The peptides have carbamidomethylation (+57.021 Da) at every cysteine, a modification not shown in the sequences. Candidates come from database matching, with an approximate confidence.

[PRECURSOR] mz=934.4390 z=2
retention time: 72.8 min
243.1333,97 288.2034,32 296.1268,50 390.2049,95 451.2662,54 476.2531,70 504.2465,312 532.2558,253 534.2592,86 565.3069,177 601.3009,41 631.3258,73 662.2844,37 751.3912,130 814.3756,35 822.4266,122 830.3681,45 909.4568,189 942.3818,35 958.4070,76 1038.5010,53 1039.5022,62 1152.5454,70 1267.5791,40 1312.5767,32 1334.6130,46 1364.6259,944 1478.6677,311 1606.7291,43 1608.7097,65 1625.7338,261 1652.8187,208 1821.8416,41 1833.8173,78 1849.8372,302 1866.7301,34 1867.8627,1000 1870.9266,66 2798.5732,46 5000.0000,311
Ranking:
1. IEFNPDNESAWNYLR (high)
Mods: none; Formula: C84H118N22O27; Theoretical neutral mass: 1866.8537 Da; Precursor error: +5.2 ppm; Bond coverage: 12 of 14; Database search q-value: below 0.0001; Precursor neutral mass: 1866.863 Da
Peak annotations:
243.1333,97[b2] 288.2034,32[y2] 296.1268,50[unassigned] 390.2049,95[b3] 451.2662,54[y3] 476.2531,70[a4] 504.2465,312[b4] 532.2558,253[unassigned] 534.2592,86[unassigned] 565.3069,177[y4] 601.3009,41[b5] 631.3258,73[unassigned] 662.2844,37[unassigned] 751.3912,130[y5] 814.3756,35[unassigned] 822.4266,122[y6] 830.3681,45[b7] 909.4568,189[y7] 942.3818,35[b8-NH3] 958.4070,76[unassigned] 1038.5010,53[y8] 1039.5022,62[y8 isotope] 1152.5454,70[y9] 1267.5791,40[y10] 1312.5767,32[unassigned] 1334.6130,46[unassigned] 1364.6259,944[y11] 1478.6677,311[y12] 1606.7291,43[unassigned] 1608.7097,65[y13-NH3] 1625.7338,261[y13] 1652.8187,208[unassigned] 1821.8416,41[unassigned] 1833.8173,78[unassigned] 1849.8372,302[unassigned] 1866.7301,34[unassigned] 1867.8627,1000[p] 1870.9266,66[unassigned] 2798.5732,46[unassigned] 5000.0000,311[unassigned]

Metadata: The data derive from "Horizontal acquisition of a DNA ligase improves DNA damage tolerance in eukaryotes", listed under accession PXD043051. Biological source: Adineta vaga. The sample: material: whole animal soluble protein extract. Proteins were digested with trypsin. Data acquired on timsTOF Pro.